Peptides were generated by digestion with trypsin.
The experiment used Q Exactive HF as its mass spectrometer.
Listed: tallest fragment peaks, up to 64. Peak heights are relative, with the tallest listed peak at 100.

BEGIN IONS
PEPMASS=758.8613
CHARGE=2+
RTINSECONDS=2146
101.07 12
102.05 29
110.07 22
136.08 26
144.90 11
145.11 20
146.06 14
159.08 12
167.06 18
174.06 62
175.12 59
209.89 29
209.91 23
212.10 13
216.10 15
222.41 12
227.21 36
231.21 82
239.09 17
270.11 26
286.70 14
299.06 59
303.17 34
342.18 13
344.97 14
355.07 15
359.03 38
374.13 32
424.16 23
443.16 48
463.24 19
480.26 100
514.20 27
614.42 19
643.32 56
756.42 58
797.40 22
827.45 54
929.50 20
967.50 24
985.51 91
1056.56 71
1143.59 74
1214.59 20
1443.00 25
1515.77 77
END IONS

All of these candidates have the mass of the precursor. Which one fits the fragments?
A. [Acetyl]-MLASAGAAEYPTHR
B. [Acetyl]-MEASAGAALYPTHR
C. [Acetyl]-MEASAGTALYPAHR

Choice C, [Acetyl]-MEASAGTALYPAHR.

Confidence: almost certain, 99%
Assignments: [(480.26, "y4"), (985.51, "y9"), (1143.59, "y11"), (1056.56, "y10"), (174.06, "b1"), (175.12, "y1"), (756.42, "y6"), (643.32, "y5"), (827.45, "y7"), (443.16, "b4-18"), (374.13, "b3"), (102.05, "imm. E"), (514.20, "b5-18"), (136.08, "imm. Y"), (967.50, "y9-18"), (110.07, "imm. H"), (463.24, "y4-17"), (216.10, "int. SAG"), (146.06, "a1"), (159.08, "int. AS")]